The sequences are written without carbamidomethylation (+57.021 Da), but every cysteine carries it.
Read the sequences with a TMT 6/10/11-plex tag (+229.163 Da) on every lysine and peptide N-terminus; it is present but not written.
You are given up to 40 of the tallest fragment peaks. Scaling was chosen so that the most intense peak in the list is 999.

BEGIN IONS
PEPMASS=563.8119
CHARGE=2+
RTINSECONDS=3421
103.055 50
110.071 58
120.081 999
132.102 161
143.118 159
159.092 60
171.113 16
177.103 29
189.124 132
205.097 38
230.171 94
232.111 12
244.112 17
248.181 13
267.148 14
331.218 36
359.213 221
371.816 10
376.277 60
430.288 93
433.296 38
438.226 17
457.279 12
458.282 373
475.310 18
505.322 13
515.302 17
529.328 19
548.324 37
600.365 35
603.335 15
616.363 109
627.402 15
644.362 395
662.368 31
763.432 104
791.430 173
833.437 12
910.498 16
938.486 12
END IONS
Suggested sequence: EVWFFGL
Estimated confidence: 99%
Chemical formula: C55[13C]4H80N9[15N]O12 | Theoretical neutral mass: 1125.6062 Da | Mass error: +2.7 ppm | Bonds covered: 6 of 6 | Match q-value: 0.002 | Measured neutral mass: 1125.609 Da | Specificity: one end was not made by the enzyme | Order taken from the database: none
Peaks accounted for: 120.08 F immonium; 132.10 y1; 159.09 W immonium; 171.11 y2-H2O; 177.10 int FG-CO; 189.12 y2; 205.10 int FG; 230.17 intact tag; 331.22 a1; 359.21 b1; 430.29 a2; 458.28 b2; 616.36 a3; 644.36 b3; 763.43 a4; 791.43 b4

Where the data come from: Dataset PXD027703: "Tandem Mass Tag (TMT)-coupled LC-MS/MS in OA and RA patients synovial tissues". Species: Homo sapiens. Sample conditions: run type: fraction series; material: synovial tissue; mixed groups: rheumatoid arthritis pools and osteoarthritis pools; extract: high pH reversed-phase peptide fraction. Enzyme used for proteolysis: trypsin. Acquisition details: instrument Q Exactive, fragmentation HCD.